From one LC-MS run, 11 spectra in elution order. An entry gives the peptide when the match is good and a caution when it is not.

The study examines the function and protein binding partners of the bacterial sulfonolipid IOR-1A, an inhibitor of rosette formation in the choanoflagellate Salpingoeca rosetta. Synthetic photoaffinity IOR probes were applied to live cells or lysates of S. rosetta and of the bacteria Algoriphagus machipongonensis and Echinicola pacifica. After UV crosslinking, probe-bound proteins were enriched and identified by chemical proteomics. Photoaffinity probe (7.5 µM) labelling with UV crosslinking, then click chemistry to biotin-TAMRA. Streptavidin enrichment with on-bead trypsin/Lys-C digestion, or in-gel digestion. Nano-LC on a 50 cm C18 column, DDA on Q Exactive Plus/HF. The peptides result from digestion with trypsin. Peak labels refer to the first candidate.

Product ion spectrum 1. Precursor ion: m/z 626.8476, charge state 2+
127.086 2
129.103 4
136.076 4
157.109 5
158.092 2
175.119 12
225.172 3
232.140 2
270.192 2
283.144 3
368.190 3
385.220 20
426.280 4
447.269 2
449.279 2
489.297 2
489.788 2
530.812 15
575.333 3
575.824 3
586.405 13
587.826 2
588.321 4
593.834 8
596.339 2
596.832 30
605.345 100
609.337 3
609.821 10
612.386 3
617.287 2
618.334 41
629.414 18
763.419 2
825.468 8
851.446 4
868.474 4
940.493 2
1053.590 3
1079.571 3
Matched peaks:
- y1, 175.119
- y2, 232.140
- y7, 868.474
- b2, 270.192
- b3, 385.220
- b6, 763.419
- y1-H2O, 157.109
- y1-NH3, 158.092
- y7-NH3, 851.446
- b3-NH3, 368.190
- b5-NH3, 609.337
- precursor-NH3²⁺, 618.334
Best hit: RIDIQHSK[Carbamyl]GR (confidence 0.85)
Monoisotopic mass: 1251.6796 Da; Error: +0.8 ppm; Share of listed intensity explained: 28%; From protein: Propionyl-CoA carboxylase beta chain, mitochondrial (PTSG_01235, F2U173); Organism: Salpingoeca rosetta

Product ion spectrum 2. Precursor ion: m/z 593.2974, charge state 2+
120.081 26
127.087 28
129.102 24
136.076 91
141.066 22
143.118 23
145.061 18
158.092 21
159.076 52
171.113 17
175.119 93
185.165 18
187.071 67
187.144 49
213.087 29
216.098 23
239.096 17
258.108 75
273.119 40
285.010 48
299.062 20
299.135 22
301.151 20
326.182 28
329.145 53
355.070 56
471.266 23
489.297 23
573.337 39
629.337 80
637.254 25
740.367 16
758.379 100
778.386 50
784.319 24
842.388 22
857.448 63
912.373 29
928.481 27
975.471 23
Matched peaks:
- y1, 175.119
- y5, 471.266
- y7, 629.337
- y8, 758.379
- y9, 857.448
- y10, 928.481
- b2, 187.071
- b3, 258.108
- b4, 329.145
- y1-NH3, 158.092
- y3-NH3, 326.182
- y8-H2O, 740.367
- a2, 159.076
- a4, 301.151
- internal-AV-CO, 143.118
- internal-AV, 171.113
- internal-GTG, 216.098
Best hit: N[Deamidated]AAAVEGTGAPAR (confidence 0.98)
Monoisotopic mass: 1184.5786 Da; Error: +1.4 ppm; Share of listed intensity explained: 51%; From protein: RRM domain-containing protein (PTSG_03055, F2U446); Organism: Salpingoeca rosetta

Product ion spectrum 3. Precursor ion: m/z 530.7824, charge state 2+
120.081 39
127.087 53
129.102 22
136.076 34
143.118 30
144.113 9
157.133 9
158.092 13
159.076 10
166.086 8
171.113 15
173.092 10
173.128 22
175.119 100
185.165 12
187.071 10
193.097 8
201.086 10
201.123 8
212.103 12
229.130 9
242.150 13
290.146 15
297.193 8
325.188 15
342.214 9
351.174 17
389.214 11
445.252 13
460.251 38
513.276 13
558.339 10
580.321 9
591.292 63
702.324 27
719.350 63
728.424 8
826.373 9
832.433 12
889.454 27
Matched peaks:
- y1, 175.119
- y2, 290.146
- y3, 389.214
- y4, 460.251
- y5, 591.292
- y6, 719.350
- y7, 832.433
- y8, 889.454
- b2, 229.130
- b3, 342.214
- y1-NH3, 158.092
- y6-NH3, 702.324
- y6-H2O²⁺, 351.174
- b2-NH3, 212.103
- b3-NH3, 325.188
- a1, 144.113
- internal-GI-CO, 143.118
- internal-GI, 171.113
- internal-IQ, 242.150
Best hit: K[Carbamyl]GIQMAVDR (confidence 0.60) / [Carbamyl]-KGIQMAVDR (confidence 0.30)
From protein: Heat shock protein 60 (PTSG_09311, F2UM96); Organism: Salpingoeca rosetta

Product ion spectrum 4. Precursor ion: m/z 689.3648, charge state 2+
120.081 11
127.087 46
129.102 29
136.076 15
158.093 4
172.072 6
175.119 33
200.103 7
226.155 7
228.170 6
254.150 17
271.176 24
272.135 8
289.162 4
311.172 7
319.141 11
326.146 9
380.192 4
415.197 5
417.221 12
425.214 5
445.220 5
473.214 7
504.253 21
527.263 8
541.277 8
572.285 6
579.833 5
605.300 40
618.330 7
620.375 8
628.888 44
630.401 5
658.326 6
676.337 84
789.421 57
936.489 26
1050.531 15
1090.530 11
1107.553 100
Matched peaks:
- y1, 175.119
- y2, 289.162
- y4, 417.221
- y5, 504.253
- y6, 605.300
- y7, 676.337
- y8, 789.421
- y9, 936.489
- y10, 1050.531
- y11, 1107.553
- b2, 271.176
- y1-NH3, 158.093
- y2-NH3, 272.135
- y7-H2O, 658.326
- y11-NH3, 1090.530
- b2-NH3, 254.150
- b3-NH3, 311.172
- b4-NH3, 425.214
- b5-NH3, 572.285
- internal-GN, 172.072
- internal-GNF, 319.141
- Imm-F, 120.081
Best hit: VK[Carbamyl]GNFLATSGANR (confidence 0.70) / [Carbamyl]-VKGNFLATSGANR (confidence 0.20)
From protein: WD repeat-containing protein 19 (PTSG_12128, F2U6M0); Organism: Salpingoeca rosetta

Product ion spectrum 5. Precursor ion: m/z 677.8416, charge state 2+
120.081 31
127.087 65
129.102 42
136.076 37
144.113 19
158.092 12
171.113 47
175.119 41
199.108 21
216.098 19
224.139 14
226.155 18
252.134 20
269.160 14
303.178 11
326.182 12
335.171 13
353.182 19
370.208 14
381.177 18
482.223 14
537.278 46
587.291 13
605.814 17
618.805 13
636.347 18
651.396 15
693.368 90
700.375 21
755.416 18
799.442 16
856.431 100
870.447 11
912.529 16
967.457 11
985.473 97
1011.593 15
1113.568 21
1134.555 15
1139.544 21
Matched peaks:
- y1, 175.119
- y3, 303.178
- y5, 537.278
- y6, 636.347
- y7, 693.368
- y8, 856.431
- y9, 985.473
- y10, 1113.568
- y11²⁺, 605.814
- b3, 370.208
- y1-NH3, 158.092
- y9-H2O, 967.457
- b3-NH3, 353.182
- b4-NH3, 482.223
- internal-PK, 226.155
- Imm-F, 120.081
- Imm-Y, 136.076
Best hit: [Carbamyl]-TPKEYGVSFAGR (confidence 0.70) / TPK[Carbamyl]EYGVSFAGR (confidence 0.15)
From protein: Importin N-terminal domain-containing protein (PTSG_10377, F2UR49); Organism: Salpingoeca rosetta

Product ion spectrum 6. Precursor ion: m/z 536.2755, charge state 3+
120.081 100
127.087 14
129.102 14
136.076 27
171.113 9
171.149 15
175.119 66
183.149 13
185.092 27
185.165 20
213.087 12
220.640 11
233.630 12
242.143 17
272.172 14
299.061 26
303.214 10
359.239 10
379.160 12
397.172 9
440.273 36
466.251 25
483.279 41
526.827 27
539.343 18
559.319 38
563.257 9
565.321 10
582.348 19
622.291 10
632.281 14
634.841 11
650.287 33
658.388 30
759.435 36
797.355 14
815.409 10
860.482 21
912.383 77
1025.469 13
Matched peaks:
- y1, 175.119
- y3, 483.279
- y3²⁺, 242.143
- y4, 582.348
- b5, 563.257
- b6, 650.287
- b7, 797.355
- b8, 912.383
- b9, 1025.469
- y3-NH3, 466.251
- y3-NH3²⁺, 233.630
- y4-NH3, 565.321
- b6-H2O, 632.281
- b11-H2O²⁺, 622.291
- internal-GFSS, 379.160
- Imm-F, 120.081
Best hit: DRGFSSFDLVHK[Carbamyl]R (confidence 0.85)
Monoisotopic mass: 1605.8012 Da; Error: +2.2 ppm; Share of listed intensity explained: 51%; From protein: EFHC1 protein (PTSG_07611, F2UH95); Organism: Salpingoeca rosetta

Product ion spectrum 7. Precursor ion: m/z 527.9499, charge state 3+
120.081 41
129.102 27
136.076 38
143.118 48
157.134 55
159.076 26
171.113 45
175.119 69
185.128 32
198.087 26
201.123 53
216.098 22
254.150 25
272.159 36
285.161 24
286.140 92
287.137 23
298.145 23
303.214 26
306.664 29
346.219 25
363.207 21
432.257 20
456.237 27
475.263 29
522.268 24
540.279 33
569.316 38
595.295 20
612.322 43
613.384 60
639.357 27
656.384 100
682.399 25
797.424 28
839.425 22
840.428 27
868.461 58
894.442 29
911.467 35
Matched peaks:
- y1, 175.119
- y2, 346.219
- y3, 475.263
- y4, 612.322
- y4²⁺, 306.664
- y5²⁺, 363.207
- y6, 840.428
- y7, 911.467
- y7²⁺, 456.237
- b2, 216.098
- b3, 287.137
- y4-NH3, 595.295
- y7-NH3, 894.442
- y11-H2O²⁺, 639.357
- b2-H2O, 198.087
- b6-H2O, 540.279
- b9-H2O, 839.425
- internal-SAL-H2O, 254.150
- internal-SAL, 272.159
Best hit: QSALSAIADLHEK[Carbamyl]R (confidence 0.90)
Monoisotopic mass: 1580.8271 Da; Error: +0.5 ppm; Share of listed intensity explained: 39%; From protein: Napor protein short isoform (PTSG_00318, F2TW53); Organism: Salpingoeca rosetta

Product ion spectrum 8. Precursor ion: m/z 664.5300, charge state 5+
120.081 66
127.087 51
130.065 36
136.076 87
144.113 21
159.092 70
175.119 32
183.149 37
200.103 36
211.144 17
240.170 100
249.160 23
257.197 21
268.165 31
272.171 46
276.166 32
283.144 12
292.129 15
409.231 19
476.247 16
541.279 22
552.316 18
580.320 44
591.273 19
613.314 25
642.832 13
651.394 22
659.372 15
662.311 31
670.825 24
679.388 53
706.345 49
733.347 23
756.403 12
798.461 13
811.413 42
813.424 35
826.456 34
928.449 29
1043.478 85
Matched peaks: no ion series assigned
Best hit: no reliable match

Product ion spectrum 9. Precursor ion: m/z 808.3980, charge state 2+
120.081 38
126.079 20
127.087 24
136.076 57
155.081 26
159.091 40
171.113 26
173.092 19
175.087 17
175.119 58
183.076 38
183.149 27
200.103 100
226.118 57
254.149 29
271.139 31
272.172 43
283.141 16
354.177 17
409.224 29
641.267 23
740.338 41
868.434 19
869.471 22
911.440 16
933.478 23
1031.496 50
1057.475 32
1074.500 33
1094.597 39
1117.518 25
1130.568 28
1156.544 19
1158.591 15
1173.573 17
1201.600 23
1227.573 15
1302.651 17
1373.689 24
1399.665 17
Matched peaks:
- y1, 175.119
- y3, 409.224
- y5, 641.267
- y6, 740.338
- y7, 911.440
- y8, 1074.500
- y9, 1173.573
- b2, 200.103
- b3, 271.139
- y8-NH3, 1057.475
- y9-NH3, 1156.544
- y10-NH3, 1227.573
- y12-NH3, 1399.665
- b2-NH3, 183.076
- b4-H2O, 354.177
- internal-AT-H2O, 155.081
- internal-AV, 171.113
- internal-AT, 173.092
- Imm-Y, 136.076
Best hit: AQATAVYK[+43.0058]VCEYAR (confidence 0.40)

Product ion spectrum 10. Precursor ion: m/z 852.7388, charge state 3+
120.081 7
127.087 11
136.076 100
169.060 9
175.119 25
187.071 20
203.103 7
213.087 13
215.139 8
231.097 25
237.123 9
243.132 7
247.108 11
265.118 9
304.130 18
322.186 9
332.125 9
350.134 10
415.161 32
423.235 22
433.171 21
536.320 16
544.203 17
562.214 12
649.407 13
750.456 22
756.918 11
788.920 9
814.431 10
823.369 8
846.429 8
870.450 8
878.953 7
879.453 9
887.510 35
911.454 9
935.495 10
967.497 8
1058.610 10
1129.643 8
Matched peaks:
- y1, 175.119
- y2, 322.186
- y3, 423.235
- y4, 536.320
- y5, 649.407
- y6, 750.456
- y7, 887.510
- y8, 1058.610
- y9, 1129.643
- b2, 187.071
- b3, 350.134
- b2-H2O, 169.060
- b3-H2O, 332.125
- b4-H2O, 433.171
- b5-H2O, 562.214
- internal-TE-CO, 203.103
- internal-TE-H2O, 213.087
- internal-TL, 215.139
- internal-TE, 231.097
- internal-YT-CO, 237.123
- internal-EL, 243.132
- internal-YT-H2O, 247.108
- internal-YT, 265.118
- Imm-F, 120.081
- Imm-Y, 136.076
Best hit: EGYTELEDGTGM[Oxidation]QAK[Carbamyl]HTLLTFR (confidence 0.90)
Monoisotopic mass: 2555.1962 Da; Error: -0.6 ppm; Share of listed intensity explained: 71%; From protein: Cytosolic purine 5'-nucleotidase (PTSG_12614, F2UHD5); Organism: Salpingoeca rosetta

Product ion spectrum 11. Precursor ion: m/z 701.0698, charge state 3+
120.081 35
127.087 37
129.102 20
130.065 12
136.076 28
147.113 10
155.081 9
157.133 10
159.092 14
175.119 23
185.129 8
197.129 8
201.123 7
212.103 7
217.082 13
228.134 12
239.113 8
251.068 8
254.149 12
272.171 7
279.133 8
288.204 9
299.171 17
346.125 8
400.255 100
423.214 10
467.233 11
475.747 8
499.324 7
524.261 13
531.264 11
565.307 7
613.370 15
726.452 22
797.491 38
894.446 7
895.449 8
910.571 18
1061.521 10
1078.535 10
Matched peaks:
- y1, 147.113
- y4, 400.255
- y5, 499.324
- y6, 613.370
- y7, 726.452
- y8, 797.491
- y9, 910.571
- b3, 423.214
- b4, 524.261
- b8²⁺, 475.747
- b9, 1078.535
- y1-H2O, 129.102
- b8-NH3²⁺, 467.233
- b9-NH3, 1061.521
- b9-NH3²⁺, 531.264
- internal-PG-CO, 127.087
- internal-PG, 155.081
- internal-LA-CO, 157.133
- internal-LA, 185.129
- internal-VP, 197.129
- internal-IN, 228.134
- internal-HT, 239.113
- internal-VPG, 254.149
- internal-AIN, 299.171
- Imm-W, 159.092
Best hit: VWHTPTGK[Carbamyl]QLLAINVPGVK (confidence 0.90)
Monoisotopic mass: 2100.1844 Da; Error: +1.5 ppm; Share of listed intensity explained: 70%; From protein: Cilia- and flagella-associated protein 52 (PTSG_08270, F2UIH6); Organism: Salpingoeca rosetta